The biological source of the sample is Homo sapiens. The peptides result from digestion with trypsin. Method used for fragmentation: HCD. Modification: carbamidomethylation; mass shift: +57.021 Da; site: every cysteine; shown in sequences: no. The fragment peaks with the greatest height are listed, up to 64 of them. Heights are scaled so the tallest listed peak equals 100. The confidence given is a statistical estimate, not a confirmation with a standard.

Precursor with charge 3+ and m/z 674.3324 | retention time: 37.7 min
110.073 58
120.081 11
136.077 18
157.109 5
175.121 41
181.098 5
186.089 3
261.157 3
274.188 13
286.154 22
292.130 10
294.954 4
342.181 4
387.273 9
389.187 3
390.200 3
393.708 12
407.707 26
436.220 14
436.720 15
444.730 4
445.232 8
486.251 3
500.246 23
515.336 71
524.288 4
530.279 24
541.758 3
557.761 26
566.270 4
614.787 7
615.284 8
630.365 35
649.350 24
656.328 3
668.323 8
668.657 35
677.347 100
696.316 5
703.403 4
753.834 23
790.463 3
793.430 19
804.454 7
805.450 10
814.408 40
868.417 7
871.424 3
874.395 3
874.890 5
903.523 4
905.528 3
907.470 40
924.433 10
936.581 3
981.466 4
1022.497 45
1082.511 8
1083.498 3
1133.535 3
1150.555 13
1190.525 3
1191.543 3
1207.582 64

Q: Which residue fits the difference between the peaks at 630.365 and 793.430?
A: Gap 163.065: tyrosine (Y), residue mass 163.063.

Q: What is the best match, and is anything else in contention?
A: REPFFHGQDNYDQLVR
Confidence in the match: 90%

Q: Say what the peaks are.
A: 175.121: y1, 274.188: y2, 387.273: y3, 515.336: y4, 630.365: y5, 793.430: y6, 907.470: y7, 1022.497: y8, 1150.555: y9, 1207.582: y10, 868.417: y14^2, 286.154: b2, 530.279: b4, 677.347: b5, 814.408: b6, 407.707: b6^2, 871.424: b7, 436.220: b7^2, 500.246: b8^2, 557.761: b9^2, 614.787: b10^2, 696.316: b11^2, 753.834: b12^2, 874.395: b14^2, 157.109: y1-H2O, 445.232: y7-H2O^2, 1133.535: y9-NH3, 924.433: y15-NH3^2, 981.466: b8-H2O, 649.350: a5, 668.323: precursor-H2O^3, 668.657: precursor-NH3^3, 186.089: internal-GQ, 110.073: imm. H, 120.081: imm. F, 136.077: imm. Y, 436.720: b7^2 13C, 615.284: b10^2 13C, 874.890: b14^2 13C

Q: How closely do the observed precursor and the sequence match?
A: From the calculated m/z, 674.3257, an error of +10.0 ppm follows.

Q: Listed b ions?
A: b2, b4, b5, b6, b7, b8, b9, b10, b11, b12 and b14.

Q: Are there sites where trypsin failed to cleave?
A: Cleavage did not occur after R1; the total is 1.

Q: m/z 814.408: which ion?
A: The peak at m/z 814.408 comes from b6, that is, the first 6 residues (REPFFH), charge 1+.